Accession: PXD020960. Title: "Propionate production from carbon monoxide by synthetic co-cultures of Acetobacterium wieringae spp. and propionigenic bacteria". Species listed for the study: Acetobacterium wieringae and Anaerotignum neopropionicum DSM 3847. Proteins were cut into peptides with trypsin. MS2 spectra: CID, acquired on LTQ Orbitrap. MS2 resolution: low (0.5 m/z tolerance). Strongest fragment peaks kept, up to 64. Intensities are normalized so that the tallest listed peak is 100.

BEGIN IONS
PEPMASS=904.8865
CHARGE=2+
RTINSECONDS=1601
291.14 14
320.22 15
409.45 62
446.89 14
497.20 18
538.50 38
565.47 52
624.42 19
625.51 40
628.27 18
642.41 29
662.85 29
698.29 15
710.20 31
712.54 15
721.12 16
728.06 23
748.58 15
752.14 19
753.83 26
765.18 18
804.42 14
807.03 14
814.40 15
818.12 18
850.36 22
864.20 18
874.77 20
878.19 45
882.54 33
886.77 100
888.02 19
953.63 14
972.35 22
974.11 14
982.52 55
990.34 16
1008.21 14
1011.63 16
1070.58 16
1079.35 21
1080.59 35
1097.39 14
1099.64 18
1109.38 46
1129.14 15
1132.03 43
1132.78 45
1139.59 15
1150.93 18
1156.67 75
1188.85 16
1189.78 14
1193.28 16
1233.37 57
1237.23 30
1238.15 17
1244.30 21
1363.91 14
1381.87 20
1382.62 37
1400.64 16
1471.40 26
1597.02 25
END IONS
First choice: EETDTTSDM(ox)AFGVAYR (fair, 80%)
Assignments:
320.22	y2-H2O
409.45	y3
565.47	y5
712.54	y6
1008.21	b9-H2O
1079.35	b10-H2O
1097.39	b10
1132.78	y10
1233.37	y11
1244.30	b11
1382.62	b13-H2O
1400.64	b13
1471.40	b14